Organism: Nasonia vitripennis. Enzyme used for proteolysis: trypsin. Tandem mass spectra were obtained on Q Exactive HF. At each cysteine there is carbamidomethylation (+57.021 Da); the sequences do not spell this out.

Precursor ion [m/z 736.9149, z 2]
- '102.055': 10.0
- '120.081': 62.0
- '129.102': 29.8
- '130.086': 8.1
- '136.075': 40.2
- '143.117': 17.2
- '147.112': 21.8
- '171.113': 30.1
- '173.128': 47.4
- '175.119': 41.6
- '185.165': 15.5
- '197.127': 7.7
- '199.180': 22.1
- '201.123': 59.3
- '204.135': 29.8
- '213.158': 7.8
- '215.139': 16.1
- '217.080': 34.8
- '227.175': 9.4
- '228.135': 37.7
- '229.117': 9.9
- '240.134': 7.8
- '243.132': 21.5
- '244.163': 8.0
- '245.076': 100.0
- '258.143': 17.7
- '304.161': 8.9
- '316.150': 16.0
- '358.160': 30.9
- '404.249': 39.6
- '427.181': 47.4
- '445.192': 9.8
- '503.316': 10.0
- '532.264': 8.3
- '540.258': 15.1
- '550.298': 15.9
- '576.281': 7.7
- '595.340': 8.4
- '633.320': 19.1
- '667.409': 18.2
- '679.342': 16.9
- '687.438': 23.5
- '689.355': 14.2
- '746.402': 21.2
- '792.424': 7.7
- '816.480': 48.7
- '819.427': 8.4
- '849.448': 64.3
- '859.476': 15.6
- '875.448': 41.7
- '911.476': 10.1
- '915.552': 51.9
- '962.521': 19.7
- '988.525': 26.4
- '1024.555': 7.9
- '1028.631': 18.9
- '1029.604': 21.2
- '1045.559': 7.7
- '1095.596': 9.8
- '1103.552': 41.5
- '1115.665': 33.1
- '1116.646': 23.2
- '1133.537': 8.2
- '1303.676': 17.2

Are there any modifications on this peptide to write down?
None to report.

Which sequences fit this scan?
DELSLVEALVTVGK
Estimated probability: 99%
Runners-up: none

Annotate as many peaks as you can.
mz,ion
245.076,b2
915.552,y9
816.480,y8
427.181,b4-H2O
404.249,y4
217.080,a2
1115.665,y11
358.160,b3
204.135,y2
129.102,y1-H2O
687.438,y7
147.112,y1
1028.631,y10
258.143,internal TVG
503.316,y5
102.055,imm(E)
445.192,b4
130.086,y1-NH3
240.134,internal TVG-H2O
Probable second peptide in the scan: TVDKDLFNEALLGLEIFDR, charge 3, m/z 736.72; its peaks: y1 175.119, b2 201.123, b3 316.150, y4 550.298, y5 679.342, y6 792.424, b7 819.427, y7 849.448, b10 1133.537